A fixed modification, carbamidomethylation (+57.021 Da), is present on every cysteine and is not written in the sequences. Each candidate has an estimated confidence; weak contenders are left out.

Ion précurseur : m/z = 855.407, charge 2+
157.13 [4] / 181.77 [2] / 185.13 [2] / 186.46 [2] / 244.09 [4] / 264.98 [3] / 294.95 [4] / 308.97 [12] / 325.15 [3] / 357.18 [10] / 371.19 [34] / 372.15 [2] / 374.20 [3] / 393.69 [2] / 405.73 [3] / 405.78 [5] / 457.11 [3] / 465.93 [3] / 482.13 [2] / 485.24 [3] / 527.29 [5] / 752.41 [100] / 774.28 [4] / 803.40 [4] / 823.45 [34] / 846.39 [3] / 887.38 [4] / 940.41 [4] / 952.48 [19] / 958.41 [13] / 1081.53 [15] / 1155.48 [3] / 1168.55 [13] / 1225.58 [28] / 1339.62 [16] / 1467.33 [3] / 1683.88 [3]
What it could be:
- LAGDQGSEEAPQRPPAS	very high
Modifications: none; Monoisotopic mass: 1708.8016 Da; Share of listed intensity explained: 81%; Cleavages seen: 10 of 16; Observed mass: 1708.799 Da
Explained peaks: 752.41 -> y7, 823.45 -> y8, 371.19 -> y4, 1225.58 -> y12, 952.48 -> y9, 1339.62 -> b13, 1081.53 -> y10, 958.41 -> b10, 1168.55 -> y11, 357.18 -> b4, 527.29 -> y5, 887.38 -> b9, 244.09 -> DQ internal, 157.13 -> a2, 485.24 -> b5, 185.13 -> b2

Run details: The origin of the sample is Homo sapiens. Fragment ions were generated by HCD.